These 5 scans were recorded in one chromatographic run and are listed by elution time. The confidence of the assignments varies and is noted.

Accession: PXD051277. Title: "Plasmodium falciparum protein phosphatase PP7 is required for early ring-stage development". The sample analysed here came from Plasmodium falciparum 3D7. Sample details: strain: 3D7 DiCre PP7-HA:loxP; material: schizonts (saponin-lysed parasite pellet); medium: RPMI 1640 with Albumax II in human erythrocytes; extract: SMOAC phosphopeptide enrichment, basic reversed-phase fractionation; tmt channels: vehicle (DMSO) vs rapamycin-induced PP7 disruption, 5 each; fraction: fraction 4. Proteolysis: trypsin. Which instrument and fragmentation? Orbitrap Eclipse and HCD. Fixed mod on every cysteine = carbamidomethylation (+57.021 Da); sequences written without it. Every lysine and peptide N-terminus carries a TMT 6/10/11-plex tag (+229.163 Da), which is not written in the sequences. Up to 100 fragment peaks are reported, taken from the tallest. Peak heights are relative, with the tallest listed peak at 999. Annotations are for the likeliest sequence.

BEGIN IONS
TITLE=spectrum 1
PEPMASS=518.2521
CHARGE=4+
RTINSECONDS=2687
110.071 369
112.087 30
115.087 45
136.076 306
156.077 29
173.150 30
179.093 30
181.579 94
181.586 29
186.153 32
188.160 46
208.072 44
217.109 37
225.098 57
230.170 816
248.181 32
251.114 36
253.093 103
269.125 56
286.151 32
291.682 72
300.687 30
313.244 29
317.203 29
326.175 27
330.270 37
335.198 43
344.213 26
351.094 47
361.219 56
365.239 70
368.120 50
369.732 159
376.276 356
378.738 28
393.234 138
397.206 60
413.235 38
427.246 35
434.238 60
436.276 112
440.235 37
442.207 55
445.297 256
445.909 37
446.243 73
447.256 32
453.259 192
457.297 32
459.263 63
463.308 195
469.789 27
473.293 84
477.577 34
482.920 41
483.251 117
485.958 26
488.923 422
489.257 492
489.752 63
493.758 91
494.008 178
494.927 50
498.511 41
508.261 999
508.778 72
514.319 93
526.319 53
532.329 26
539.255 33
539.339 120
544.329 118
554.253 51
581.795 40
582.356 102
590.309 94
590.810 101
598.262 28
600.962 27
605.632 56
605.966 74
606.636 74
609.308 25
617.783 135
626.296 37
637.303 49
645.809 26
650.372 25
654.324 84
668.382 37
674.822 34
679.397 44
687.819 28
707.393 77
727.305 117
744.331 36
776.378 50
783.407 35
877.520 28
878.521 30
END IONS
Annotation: immonium H at 110.07 | immonium R-NH3 at 112.09 | immonium Y at 136.08 | intact tag at 230.17 | y3-H3PO4^2 at 291.68 | a1 at 365.24 | y4-H3PO4^2 at 369.73 | y1 at 376.28 | b1 at 393.23 | b4^2 at 397.21 | y5-H3PO4^2 at 427.25 | y2-H3PO4 at 445.30 | precursor-H3PO4^4 at 493.76 | precursor-H3PO4^4 isotope at 494.01 | b2 at 508.26 | y6-H3PO4^2 at 508.78 | y3-H3PO4 at 582.36 | y7-H3PO4^2 at 590.31 | y7-H3PO4^2 isotope at 590.81 | int RYYD at 598.26 | a3 at 609.31 | b7^2 at 617.78 | b3 at 637.30 | b4-NH3 at 776.38
Top candidate: YDERYYDRHS[Phospho]K
Conf.: very high
Other candidates: none found
Matched intensity: 49%
Protein's organism: Plasmodium falciparum
Observed mass: 2068.979 Da

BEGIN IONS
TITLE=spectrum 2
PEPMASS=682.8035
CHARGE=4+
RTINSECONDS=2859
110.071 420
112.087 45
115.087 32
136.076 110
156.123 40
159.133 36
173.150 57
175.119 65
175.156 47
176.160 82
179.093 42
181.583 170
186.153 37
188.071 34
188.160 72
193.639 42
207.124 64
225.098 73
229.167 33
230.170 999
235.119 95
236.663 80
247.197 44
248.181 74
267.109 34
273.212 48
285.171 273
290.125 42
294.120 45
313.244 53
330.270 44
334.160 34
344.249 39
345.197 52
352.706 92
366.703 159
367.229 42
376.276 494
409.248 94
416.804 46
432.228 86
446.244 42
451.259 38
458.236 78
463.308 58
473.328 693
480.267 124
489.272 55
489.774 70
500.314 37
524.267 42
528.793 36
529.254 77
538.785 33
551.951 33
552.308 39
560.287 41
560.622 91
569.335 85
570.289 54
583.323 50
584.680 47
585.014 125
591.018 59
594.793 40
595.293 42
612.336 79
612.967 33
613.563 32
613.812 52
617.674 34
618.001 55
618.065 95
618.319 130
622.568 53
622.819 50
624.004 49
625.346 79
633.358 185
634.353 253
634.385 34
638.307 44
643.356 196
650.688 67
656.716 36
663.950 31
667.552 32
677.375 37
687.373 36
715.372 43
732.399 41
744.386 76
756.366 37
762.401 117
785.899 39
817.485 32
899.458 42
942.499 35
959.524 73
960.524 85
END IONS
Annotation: immonium H at 110.07 | immonium R-NH3 at 112.09 | immonium Y at 136.08 | b1^2 at 193.64 | intact tag at 230.17 | b3-H3PO4^2 at 285.17 | b3^2 at 334.16 | b4-H3PO4^2 at 366.70 | y1 at 376.28 | y2 at 473.33 | b6-H3PO4^2 at 480.27 | b2 at 500.31 | b7-H3PO4^2 at 528.79 | b6^2 at 529.25 | b3-H3PO4 at 569.34 | y3 at 633.36 | b4-H3PO4 at 732.40 | y4-H2O at 744.39 | y4 at 762.40 | y5 at 899.46 | b6-H3PO4 at 959.52 | b6-H3PO4 isotope at 960.52
Top candidate: RNS[Phospho]YINPHS[Phospho]HSM[Oxidation]HECPK
Conf.: moderate
Other candidates: RNS[Phospho]YINPHSHS[Phospho]M[Oxidation]HECPK, very low
Too few site-determining ions to place the modification firmly.
Protein's organism: Plasmodium falciparum
Observed mass: 2727.185 Da

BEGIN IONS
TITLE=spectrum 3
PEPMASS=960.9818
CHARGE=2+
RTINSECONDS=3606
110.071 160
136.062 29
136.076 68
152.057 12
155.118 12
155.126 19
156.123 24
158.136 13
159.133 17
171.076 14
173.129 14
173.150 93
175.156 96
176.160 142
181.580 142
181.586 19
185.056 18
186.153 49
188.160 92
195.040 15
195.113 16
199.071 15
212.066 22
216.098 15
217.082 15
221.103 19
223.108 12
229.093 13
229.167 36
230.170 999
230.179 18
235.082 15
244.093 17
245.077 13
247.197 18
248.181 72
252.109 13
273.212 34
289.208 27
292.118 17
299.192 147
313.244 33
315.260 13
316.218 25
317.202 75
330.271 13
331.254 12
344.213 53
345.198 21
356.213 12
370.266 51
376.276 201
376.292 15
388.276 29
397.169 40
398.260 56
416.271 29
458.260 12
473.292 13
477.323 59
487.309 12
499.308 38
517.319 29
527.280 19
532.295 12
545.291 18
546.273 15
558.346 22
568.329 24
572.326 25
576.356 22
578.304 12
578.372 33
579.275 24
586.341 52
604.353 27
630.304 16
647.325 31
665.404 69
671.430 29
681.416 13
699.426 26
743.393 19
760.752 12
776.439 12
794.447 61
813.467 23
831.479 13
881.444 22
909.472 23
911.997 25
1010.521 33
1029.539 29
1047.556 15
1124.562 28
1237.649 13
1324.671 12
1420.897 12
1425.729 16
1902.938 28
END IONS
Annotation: intact tag at 230.17 | y1 at 376.28 | b1 at 397.17 | b2-H3PO4 at 398.26 | y2 at 477.32 | b3-H3PO4 at 499.31 | y3 at 578.37 | b3-H2O at 579.28 | b4-H3PO4 at 586.34 | y4 at 665.40 | b5-H3PO4 at 699.43 | y5-H2O at 776.44 | y5 at 794.45 | b6-H3PO4 at 813.47 | y6 at 909.47 | precursor-H3PO4^2 at 912.00 | y7 at 1010.52 | b8-H3PO4 at 1029.54 | y8 at 1124.56 | y9 at 1237.65 | y10 at 1324.67 | y11 at 1425.73
Top candidate: S[Phospho]VTSINTDESTTK
Conf.: high
Other candidates: SVTS[Phospho]INTDESTTK, very low
Too few site-determining ions to place the modification firmly.
Matched intensity: 43%
Protein's organism: Plasmodium falciparum
Observed mass: 1919.949 Da

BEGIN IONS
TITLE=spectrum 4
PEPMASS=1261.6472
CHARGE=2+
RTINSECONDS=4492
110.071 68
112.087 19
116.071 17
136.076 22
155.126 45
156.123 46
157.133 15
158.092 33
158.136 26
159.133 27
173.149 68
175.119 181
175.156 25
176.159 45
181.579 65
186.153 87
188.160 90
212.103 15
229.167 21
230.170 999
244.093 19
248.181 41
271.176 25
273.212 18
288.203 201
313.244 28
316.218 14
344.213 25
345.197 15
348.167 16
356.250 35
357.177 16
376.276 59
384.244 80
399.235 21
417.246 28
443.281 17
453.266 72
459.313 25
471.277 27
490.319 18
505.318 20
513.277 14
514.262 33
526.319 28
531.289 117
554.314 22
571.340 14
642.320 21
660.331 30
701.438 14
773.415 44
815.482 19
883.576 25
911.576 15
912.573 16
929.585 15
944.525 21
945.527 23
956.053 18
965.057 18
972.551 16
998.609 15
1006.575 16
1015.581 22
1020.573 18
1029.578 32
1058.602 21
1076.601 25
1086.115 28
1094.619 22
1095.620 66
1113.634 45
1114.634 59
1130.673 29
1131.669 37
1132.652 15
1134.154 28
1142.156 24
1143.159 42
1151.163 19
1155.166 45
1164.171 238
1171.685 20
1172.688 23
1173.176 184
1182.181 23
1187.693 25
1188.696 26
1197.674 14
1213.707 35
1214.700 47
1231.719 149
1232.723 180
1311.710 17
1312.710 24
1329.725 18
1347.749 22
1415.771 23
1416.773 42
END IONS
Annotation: immonium R-NH3 at 112.09 | y1-NH3 at 158.09 | y1 at 175.12 | intact tag at 230.17 | y2-NH3 at 271.18 | y2 at 288.20 | a2 at 356.25 | int LEN at 357.18 | b2 at 384.24 | y3-H2O at 399.24 | y3 at 417.25 | a3 at 443.28 | b3-H2O at 453.27 | b3 at 471.28 | y4-H2O at 513.28 | y4-NH3 at 514.26 | y4 at 531.29 | b4-H3PO4 at 554.31 | y5-H2O at 642.32 | y5 at 660.33 | y6 at 773.42 | b5-H3PO4 at 911.58 | b5-H3PO4 isotope at 912.57 | b6-H3PO4 at 998.61 | b7-H3PO4 at 1113.63 | b7-H3PO4 isotope at 1114.63 | y7 at 1130.67 | y7 isotope at 1131.67 | y8-H3PO4 at 1213.71 | y8-H3PO4 isotope at 1214.70 | y10-H3PO4 at 1415.77
Top candidate: PGST[Phospho]KSDT[Phospho]KLENEIR
Conf.: very low
Other candidates: PGST[Phospho]KS[Phospho]DTKLENEIR, very low; PGS[Phospho]TKSDT[Phospho]KLENEIR, very low; PGS[Phospho]TKS[Phospho]DTKLENEIR, very low
Too few site-determining ions to place the modification firmly.
Protein's organism: Plasmodium falciparum
Observed mass: 2521.280 Da

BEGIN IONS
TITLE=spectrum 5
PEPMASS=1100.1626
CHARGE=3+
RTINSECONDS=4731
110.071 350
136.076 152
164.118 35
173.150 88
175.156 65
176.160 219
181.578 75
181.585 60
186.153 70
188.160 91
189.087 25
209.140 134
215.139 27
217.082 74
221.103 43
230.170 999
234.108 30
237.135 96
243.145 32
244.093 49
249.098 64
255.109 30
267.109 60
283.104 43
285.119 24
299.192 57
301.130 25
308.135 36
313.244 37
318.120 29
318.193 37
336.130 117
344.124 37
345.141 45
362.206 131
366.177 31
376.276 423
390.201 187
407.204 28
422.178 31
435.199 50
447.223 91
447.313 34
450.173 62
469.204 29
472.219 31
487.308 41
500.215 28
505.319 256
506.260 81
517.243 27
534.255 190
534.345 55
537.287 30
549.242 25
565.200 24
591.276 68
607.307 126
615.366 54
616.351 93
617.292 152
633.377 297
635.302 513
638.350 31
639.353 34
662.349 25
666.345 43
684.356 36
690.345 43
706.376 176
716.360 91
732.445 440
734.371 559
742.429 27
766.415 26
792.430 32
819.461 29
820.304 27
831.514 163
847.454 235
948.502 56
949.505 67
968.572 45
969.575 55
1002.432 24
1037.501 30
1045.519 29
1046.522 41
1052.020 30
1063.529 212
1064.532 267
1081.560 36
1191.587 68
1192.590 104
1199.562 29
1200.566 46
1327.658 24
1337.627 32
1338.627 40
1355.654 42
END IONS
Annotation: immonium H at 110.07 | immonium Y at 136.08 | int ST at 189.09 | int HV-CO at 209.14 | int IT at 215.14 | int TD at 217.08 | intact tag at 230.17 | int HV at 237.14 | int DQ at 244.09 | int EH-H2O at 249.10 | int EH at 267.11 | int TDQ at 345.14 | a1 at 362.21 | int EHV at 366.18 | y1 at 376.28 | b1 at 390.20 | b2 at 447.22 | y2-H2O at 487.31 | y2 at 505.32 | a3 at 506.26 | b3 at 534.26 | a4 at 607.31 | y3-H2O at 615.37 | y3-NH3 at 616.35 | b4-H2O at 617.29 | y3 at 633.38 | b4 at 635.30 | a5 at 706.38 | b5-H2O at 716.36 | y4 at 732.45 | b5 at 734.37 | a6 at 819.46 | y5 at 831.51 | b6 at 847.45 | b7 at 948.50 | b7 isotope at 949.51 | y6 at 968.57 | y6 isotope at 969.58 | b8-H2O at 1045.52 | b8 at 1063.53 | b8 isotope at 1064.53 | b9 at 1191.59 | b10-NH3 at 1337.63 | b10-NH3 isotope at 1338.63
Top candidate: CGSTVITDQYVS[Phospho]GQDNS[Phospho]EHVVQEK
Conf.: low
Other candidates: CGSTVITDQY[Phospho]VSGQDNS[Phospho]EHVVQEK, very low; CGSTVITDQY[Phospho]VS[Phospho]GQDNSEHVVQEK, very low
Too few site-determining ions to place the modification firmly.
Protein's organism: Plasmodium falciparum
Observed mass: 3297.466 Da